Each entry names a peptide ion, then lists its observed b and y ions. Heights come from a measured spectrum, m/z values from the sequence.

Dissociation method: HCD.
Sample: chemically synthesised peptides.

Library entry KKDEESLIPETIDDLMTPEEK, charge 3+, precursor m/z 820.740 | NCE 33
129.102 15 b2^2
147.113 17 y1
257.197 5 b2
276.155 13 y2
372.224 6 b3
502.251 70 y4
603.298 31 y5
630.309 10 b5
734.339 21 y6
759.356 21 y13^2
830.425 44 b7
847.423 16 y7
943.509 100 b8
962.450 13 y8
1077.477 34 y9
1190.561 14 y10
1270.652 10 b11
1291.609 20 y11
1517.704 20 y13

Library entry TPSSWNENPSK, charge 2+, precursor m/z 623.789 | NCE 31
147.113 62 y1
199.108 51 b2
234.145 24 y2
286.140 12 b3
331.198 76 y3
437.706 1 y7^2
445.241 27 y4
524.738 2 y9^2
573.265 100 y10^2
574.283 11 y5
673.294 3 b6
688.326 32 y6
802.337 7 b7
874.405 41 y7
916.380 6 b8
961.437 33 y8
1013.432 1 b9
1048.469 68 y9
1145.522 5 y10

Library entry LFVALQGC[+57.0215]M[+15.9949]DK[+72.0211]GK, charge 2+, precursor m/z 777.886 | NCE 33
147.113 13 y1
204.134 14 y2
261.160 100 b2
360.228 43 b3
404.250 25 y3
431.265 19 b4
519.277 10 y4
666.313 7 y5
883.365 7 y7
1351.638 11 b11

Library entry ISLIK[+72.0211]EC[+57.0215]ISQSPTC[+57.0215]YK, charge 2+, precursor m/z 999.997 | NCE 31
147.113 25 y1
201.123 65 b2
310.176 44 y2
314.207 100 b3
427.292 56 b4
627.408 15 b5
756.450 4 b6
883.398 3 y7
916.481 14 b7
970.430 22 y8
1428.740 3 b12
1529.788 2 b13

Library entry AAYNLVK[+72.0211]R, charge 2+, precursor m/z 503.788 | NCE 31
143.081 31 b2
175.119 56 y1
294.197 1 y4^2
306.145 9 b3
375.235 40 y2
420.188 9 b4
432.751 7 y6^2
474.303 76 y3
533.272 16 b5
587.388 65 y4
701.430 100 y5
832.456 1 b7
864.494 44 y6
935.531 3 y7

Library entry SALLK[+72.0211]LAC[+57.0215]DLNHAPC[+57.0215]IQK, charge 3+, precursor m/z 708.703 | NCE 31
147.113 22 y1
159.076 57 b2
272.160 100 b3
275.171 19 y2
349.726 1 b6^2
358.692 5 y6^2
385.245 34 b4
388.255 12 y3
579.315 2 b10^2
585.361 16 b5
678.313 2 y11^2
698.445 2 b6
853.435 3 y7
925.469 1 b16^2
929.512 1 b8
983.516 1 y16^2
989.498 3 b17^2
1271.666 2 b11

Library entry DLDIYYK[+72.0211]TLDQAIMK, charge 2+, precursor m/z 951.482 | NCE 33
147.113 41 y1
229.118 67 b2
278.153 16 y2
344.145 100 b3
391.237 10 y3
457.229 20 b4
462.274 13 y4
705.360 13 y6
919.492 19 y8
1119.608 13 y9
1282.671 15 y10

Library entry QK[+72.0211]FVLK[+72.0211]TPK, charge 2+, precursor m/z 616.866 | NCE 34
147.113 34 y1
244.166 100 y2
329.182 31 b2
345.213 45 y3
476.250 8 b3
545.329 29 y4
575.319 2 b4
658.413 61 y5
688.403 7 b5
757.482 43 y6
904.550 75 y7
989.567 7 b7
1104.666 4 y8

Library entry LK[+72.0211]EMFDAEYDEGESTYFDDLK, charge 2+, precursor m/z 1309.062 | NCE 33
147.113 23 y1
260.197 19 y2
314.207 82 b2
375.224 24 y3
443.250 100 b3
637.319 27 y5
800.383 23 y6
988.462 24 y8
1581.659 23 y13

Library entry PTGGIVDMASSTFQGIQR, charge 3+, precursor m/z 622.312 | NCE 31
175.119 86 y1
199.108 14 b2
208.634 2 y3^2
256.129 6 b3
301.174 8 y5^2
303.178 28 y2
313.151 28 b4
374.709 7 y6^2
416.262 4 y3
425.233 8 y7^2
426.235 38 b5
468.749 3 y8^2
473.283 82 y4
512.265 1 y9^2
525.303 30 b6
601.342 65 y5
640.330 100 b7
720.351 1 y13^2
748.410 53 y6
771.371 37 b8
842.408 27 b9
849.458 36 y7
929.440 6 b10
936.490 33 y8
1023.522 57 y9
1094.559 8 y10
1117.519 3 b12
1225.599 1 y11

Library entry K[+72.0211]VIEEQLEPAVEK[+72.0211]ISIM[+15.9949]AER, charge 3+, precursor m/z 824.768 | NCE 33
175.119 100 y1
300.192 21 b2
375.199 28 y3
413.276 28 b3
456.755 18 b7^2
522.234 19 y4
542.318 26 b4
635.318 22 y5
716.379 17 y12^2
722.350 96 y6
799.420 58 b6
835.434 43 y7
912.504 30 b7
1035.550 28 y8
1041.546 47 b8
1149.593 28 b19^2
1164.593 50 y9
1263.661 19 y10

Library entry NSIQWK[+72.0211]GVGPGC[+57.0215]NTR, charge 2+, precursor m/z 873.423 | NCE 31
175.119 100 y1
202.082 61 b2
276.167 24 y2
315.166 90 b3
390.210 22 y3
443.225 70 b4
459.217 2 y9^2
570.296 26 b10^2
607.262 9 y5
629.304 53 b5
704.314 3 y6
735.843 47 b13^2
761.336 88 y7
772.886 10 y13^2
829.420 19 b6
860.404 16 y8
917.426 50 y9
985.510 13 b8
1196.606 2 b11
1356.636 10 b12
1431.680 5 y12
1470.679 1 b13